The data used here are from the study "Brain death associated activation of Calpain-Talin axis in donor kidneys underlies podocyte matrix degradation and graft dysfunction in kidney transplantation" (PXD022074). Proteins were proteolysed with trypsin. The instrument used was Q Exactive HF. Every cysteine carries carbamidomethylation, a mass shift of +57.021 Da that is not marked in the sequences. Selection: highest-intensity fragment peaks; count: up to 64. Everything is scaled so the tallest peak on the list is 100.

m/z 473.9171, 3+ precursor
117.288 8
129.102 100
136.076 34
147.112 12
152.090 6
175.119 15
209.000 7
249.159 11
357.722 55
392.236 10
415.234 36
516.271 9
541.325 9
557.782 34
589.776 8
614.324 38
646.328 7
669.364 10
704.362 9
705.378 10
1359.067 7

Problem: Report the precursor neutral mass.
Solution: The calculation (m/z − 1.00728) × 3 returns 1418.729 Da.

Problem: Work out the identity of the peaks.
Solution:
y1: 175.12
y2(2+): 152.09
y6(2+): 357.72
y7(2+): 415.23
y9(2+): 516.27
y10(2+): 589.78
y11(2+): 646.33
y4-NH3: 541.33
y10-CH4SO(2+): 557.78
y11-CH4SO(2+): 614.32

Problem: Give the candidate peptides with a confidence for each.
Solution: KLM[+15.9949]SDN[+0.9840]GVRVQR
Confidence in the match: high

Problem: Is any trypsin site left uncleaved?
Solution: 2; cleavage was missed after K1 and R9.

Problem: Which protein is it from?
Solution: Succinate--CoA ligase [GDP-forming] subunit beta, mitochondrial (SUCLG2, Q96I99), residues 47 to 58.

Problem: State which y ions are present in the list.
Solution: y1, y2, y6, y7, y9, y10 and y11.

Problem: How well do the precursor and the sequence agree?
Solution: The m/z calculates to 473.9173, so the error is -0.4 ppm.